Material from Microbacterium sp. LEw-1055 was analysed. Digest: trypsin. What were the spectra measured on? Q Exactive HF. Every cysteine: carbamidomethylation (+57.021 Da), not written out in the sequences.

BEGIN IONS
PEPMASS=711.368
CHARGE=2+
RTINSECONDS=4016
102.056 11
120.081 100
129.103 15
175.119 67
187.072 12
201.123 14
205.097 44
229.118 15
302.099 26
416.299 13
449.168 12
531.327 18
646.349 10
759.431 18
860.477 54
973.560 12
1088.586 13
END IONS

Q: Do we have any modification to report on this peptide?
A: No reportable modification.

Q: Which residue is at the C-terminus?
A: R, arginine.

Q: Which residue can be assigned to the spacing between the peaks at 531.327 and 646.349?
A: Difference 115.022, in line with aspartate (D) (residue mass 115.027).

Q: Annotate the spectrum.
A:
| m/z | ion |
|---|---|
| 175.119 | y1 |
| 416.299 | y3 |
| 531.327 | y4 |
| 646.349 | y5 |
| 759.431 | y6 |
| 860.477 | y7 |
| 973.560 | y8 |
| 1088.586 | y9 |
| 205.097 | b2 |
| 449.168 | b4 |
| 187.072 | int. GE |
| 201.123 | int. DL-CO |
| 229.118 | int. DL |
| 302.099 | int. GED |
| 102.056 | imm(E) |
| 120.081 | imm(F) |

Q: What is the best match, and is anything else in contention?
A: FGEDLTLDDLKR, probability 0.99